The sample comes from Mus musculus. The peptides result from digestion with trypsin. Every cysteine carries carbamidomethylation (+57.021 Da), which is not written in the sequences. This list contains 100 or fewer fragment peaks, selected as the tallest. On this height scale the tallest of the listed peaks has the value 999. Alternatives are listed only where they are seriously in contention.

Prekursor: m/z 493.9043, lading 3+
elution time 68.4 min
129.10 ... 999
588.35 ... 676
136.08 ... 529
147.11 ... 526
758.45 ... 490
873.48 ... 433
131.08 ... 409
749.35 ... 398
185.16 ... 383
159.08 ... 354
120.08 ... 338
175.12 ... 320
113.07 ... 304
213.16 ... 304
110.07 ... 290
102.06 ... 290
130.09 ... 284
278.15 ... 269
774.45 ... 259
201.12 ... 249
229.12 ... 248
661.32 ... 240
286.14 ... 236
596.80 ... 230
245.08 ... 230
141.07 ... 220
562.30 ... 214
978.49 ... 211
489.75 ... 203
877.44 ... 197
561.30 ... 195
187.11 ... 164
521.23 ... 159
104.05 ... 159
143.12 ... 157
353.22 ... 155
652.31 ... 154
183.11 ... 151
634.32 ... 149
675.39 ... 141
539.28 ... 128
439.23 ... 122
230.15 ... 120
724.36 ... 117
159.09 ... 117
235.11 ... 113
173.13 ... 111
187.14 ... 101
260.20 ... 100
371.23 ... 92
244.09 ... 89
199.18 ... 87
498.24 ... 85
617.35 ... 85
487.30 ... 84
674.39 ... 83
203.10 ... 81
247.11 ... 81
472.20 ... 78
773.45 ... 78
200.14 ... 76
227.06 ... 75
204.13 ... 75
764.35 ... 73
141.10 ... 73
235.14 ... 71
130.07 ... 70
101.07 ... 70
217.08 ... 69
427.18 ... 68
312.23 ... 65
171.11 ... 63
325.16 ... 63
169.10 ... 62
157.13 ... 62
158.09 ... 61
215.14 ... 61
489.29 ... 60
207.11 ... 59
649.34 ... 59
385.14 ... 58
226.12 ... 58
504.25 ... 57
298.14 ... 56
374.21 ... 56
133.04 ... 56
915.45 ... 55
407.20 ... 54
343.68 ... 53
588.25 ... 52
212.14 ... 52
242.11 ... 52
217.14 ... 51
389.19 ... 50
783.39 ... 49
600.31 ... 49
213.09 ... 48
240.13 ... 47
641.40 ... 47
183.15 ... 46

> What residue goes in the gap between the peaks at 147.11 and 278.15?
A gap of 131.04 fits methionine (M), residue mass 131.04.

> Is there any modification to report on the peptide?
Negative.

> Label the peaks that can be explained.
147.11 y1 +K, 278.15 y2 +M, 407.20 y3 +E, 521.23 y4 +N, 634.32 y5 +I, 749.35 y6 +D, 877.44 y7 +K, 439.23 y7++, 978.49 y8 +T, 489.75 y8++, 539.28 y9++ +V, 596.80 y10++ +D, 661.32 y11++ +E, 159.08 b2 +GT, 129.10 y1-H2O, 130.09 y1-NH3, 389.19 y3-H2O, 652.31 y11-H2O++, 141.07 b2-H2O, 385.14 b4-H2O, 131.08 a2, 472.20 int DINE, 102.06 imm(E), 104.05 imm(M)

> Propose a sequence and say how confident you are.
1. GTEDVTKDINEMK [0.99]

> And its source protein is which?
Solute carrier family 2, facilitated glucose transporter member 2 (Slc2a2, P14246), residues 264 to 276.

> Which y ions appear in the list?
y1, y2, y3, y4, y5, y6, y7, y8, y9, y10 and y11.